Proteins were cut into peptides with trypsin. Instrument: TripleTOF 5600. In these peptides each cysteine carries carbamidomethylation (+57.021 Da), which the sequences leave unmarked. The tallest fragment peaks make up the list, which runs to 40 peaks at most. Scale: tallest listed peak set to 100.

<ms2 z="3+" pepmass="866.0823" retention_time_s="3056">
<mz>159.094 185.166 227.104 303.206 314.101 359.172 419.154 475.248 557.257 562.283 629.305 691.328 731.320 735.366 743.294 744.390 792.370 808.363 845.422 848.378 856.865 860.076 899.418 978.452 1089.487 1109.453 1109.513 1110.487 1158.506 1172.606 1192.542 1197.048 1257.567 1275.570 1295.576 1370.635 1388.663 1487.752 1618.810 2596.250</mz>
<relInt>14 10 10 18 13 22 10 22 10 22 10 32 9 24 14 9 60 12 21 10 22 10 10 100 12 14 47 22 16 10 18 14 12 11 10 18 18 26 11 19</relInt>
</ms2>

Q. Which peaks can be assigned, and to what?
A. y(3) (303.21), y(5) (475.25), y(6) (562.28), y(7) (691.33), y(8) (792.37), y(9) (978.45), y(10) (1109.51), y(12) (1295.58), y(21)++ (1192.54), b(10) (1172.61), b(12) (1388.66), b(13) (1487.75), b(14) (1618.81), b(12)-H2O (1370.64), a(2) (185.17), precursor-H2O+++ (860.08), int(PE) (227.10), int(PFN) (359.17), int(PEFLDE) (731.32), immonium W (159.09)

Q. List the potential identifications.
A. LVPFNPEFLDESVMWTESGDVGK (confident, 99%)

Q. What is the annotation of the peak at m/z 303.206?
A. The peak at m/z 303.206 is the ion y(3), which here means the last 3 residues (VGK), charge 1+.

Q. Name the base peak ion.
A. That peak, m/z 978.452, is y(9): the last 9 residues (WTESGDVGK), charge 1+.

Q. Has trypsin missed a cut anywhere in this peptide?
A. It has none.

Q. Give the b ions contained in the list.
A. b10, b12, b13 and b14.